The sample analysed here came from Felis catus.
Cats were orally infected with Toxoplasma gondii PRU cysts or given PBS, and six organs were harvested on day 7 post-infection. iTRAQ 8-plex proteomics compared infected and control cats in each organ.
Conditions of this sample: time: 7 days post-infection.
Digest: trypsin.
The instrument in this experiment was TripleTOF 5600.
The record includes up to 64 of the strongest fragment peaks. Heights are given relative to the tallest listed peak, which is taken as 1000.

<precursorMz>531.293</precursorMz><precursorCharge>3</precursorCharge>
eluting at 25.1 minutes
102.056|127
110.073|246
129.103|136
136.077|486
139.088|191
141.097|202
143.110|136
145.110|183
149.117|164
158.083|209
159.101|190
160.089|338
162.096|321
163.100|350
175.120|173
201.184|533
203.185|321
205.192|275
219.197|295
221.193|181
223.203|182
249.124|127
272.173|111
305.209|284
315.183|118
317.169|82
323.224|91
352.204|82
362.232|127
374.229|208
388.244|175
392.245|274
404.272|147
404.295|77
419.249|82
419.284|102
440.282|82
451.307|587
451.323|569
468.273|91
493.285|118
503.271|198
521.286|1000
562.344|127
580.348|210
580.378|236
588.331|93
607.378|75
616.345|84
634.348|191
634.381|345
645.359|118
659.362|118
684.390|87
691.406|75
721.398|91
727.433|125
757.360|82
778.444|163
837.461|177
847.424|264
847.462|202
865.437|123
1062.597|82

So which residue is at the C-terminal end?
Lysine, i.e. K.

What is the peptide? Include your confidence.
- (itraq8)-SELSGSFEK(itraq8)	0.98

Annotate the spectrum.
{"102.056": "imm E", "392.245": "b1", "451.323": "y1", "493.285": "a2", "503.271": "b2-H2O", "521.286": "b2", "562.344": "y2-H2O", "634.381": "b3", "721.398": "b4", "727.433": "y3", "847.462": "b6-H2O"}